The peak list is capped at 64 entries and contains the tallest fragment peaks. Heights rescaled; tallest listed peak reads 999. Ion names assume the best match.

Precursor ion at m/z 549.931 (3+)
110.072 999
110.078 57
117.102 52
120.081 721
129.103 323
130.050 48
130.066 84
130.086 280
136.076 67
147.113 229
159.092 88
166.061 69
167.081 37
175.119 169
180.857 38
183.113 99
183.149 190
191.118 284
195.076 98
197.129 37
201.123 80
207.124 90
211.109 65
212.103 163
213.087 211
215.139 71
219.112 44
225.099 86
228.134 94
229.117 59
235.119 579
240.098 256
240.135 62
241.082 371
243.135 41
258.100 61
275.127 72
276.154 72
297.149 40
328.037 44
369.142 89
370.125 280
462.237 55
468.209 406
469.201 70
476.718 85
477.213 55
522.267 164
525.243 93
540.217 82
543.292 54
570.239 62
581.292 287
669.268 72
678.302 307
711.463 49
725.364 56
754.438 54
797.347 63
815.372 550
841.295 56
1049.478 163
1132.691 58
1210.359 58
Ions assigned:
  110.07 Imm-H
  129.10 y1-H2O
  130.07 y2-NH3²⁺
  130.09 y1-NH3
  147.11 y1
  159.09 Imm-W
  201.12 EV-CO internal
  207.12 PH-CO internal
  211.11 EV-H2O internal
  225.10 HS internal
  229.12 EV internal
  235.12 PH internal
  240.10 b2-H2O
  241.08 b2-NH3
  275.13 HH internal
  276.15 y2
  369.14 b3-H2O
  370.13 b3-NH3
  462.24 y3
  468.21 b4-H2O
  469.20 b4-NH3
  476.72 y7²⁺
  525.24 y8²⁺
  540.22 HSEW internal
  581.29 b5-H2O
  678.30 y5
  797.35 y6-H2O
  815.37 y6
  1049.48 y8
Peptide call: QEEVIPHHSEWEK, 99%
Modifications: none
Chemical formula: C73H106N20O24
Monoisotopic mass: 1646.7689 Da
Matched intensity: 64%
Source protein: Long-chain specific acyl-CoA dehydrogenase, mitochondrial (ACADL, P28330)
Residues: 69-81
Residues whose order the peaks leave open: Q1-I5, S9-E10

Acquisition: Sampled organism(s): Homo sapiens. Fragmentation | HCD.